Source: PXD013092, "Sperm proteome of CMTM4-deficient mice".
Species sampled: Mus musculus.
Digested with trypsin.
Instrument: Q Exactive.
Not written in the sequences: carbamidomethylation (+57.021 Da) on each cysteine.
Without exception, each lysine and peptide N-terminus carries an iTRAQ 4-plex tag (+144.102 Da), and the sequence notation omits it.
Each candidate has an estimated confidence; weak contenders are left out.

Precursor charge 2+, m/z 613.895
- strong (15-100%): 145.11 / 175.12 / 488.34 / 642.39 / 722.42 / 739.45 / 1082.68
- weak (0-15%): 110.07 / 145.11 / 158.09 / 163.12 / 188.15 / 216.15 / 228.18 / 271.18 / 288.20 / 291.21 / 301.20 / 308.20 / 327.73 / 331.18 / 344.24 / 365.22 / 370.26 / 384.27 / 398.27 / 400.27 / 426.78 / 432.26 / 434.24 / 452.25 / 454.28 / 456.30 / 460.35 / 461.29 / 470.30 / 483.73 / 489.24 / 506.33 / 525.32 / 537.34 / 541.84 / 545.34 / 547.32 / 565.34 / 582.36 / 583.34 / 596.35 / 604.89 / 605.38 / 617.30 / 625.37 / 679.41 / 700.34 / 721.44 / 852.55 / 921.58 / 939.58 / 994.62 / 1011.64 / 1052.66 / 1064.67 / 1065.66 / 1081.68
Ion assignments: 175.12 = y1 +R; 288.20 = y2 +L; 432.26 = y4 +GS; 545.34 = y5 +L; 642.39 = y6 +P; 739.45 = y7 +P; 1011.64 = y8 +K; 506.33 = y8++; 216.15 = b1 +A; 488.34 = b2 +K; 398.27 = b5++ +PPL; 852.55 = b6 +G; 426.78 = b6++; 939.58 = b7 +S; 470.30 = b7++; 1052.66 = b8 +L; 158.09 = y1-NH3; 271.18 = y2-NH3; 625.37 = y6-NH3; 721.44 = y7-H2O; 722.42 = y7-NH3; 994.62 = y8-NH3; 921.58 = b7-H2O; 461.29 = b7-H2O++; 188.15 = a1; 460.35 = a2; 604.89 = precursor-H2O++; 605.38 = precursor-NH3++; 308.20 = int(PPL); 365.22 = int(PPLG); 370.26 = int(KP); 452.25 = int(PPLGS); 565.34 = int(PPLGSL); 145.11 = cleaved tag
Match: AKPPLGSLR [0.99]
Modified residues: only the fixed ones
Formula: C50[13C]6H99N15[15N]2O13
Calculated monoisotopic mass: 1225.7750 Da
Matched intensity: 62%
Bonds covered: 8 of 8
Measured neutral mass: 1225.775 Da
Specificity: one end was not made by the enzyme